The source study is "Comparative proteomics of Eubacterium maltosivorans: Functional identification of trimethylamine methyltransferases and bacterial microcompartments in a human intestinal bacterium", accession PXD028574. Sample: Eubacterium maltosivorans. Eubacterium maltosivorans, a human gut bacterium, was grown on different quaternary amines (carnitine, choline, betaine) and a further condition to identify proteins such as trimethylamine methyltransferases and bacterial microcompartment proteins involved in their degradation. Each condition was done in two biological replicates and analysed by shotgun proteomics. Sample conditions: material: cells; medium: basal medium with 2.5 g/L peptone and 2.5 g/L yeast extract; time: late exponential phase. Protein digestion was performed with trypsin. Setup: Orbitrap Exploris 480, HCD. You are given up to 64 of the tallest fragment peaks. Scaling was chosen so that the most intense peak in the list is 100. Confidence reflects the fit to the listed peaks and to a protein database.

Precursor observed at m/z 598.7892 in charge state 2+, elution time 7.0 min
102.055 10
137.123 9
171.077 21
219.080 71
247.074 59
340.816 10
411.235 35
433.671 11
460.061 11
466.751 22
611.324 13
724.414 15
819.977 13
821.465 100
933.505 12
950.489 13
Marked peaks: 611.324 y5, 724.414 y6 +I, 821.465 y7 +P, 411.235 y7++, 950.489 y8 +E, 247.074 b2 +DM, 466.751 y8-H2O++, 219.080 a2, 102.055 immonium E
Possible identities:
* DMEPIQHAQK (90%)
Modified residues: none
Molecular formula: C50H81N15O17S
Precursor mass error: -1.4 ppm
Explained intensity: 80%
Cleavages seen: 4 of 9
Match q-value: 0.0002
From protein: Gamma-glutamyl-gamma-aminobutyrate hydrolase family protein (CPZ25_006850, A0A4P9C6U4)
Residues: 137-146
Observed mass: 1195.564 Da
Stretches of unproven order: D1-M2, Q6-K10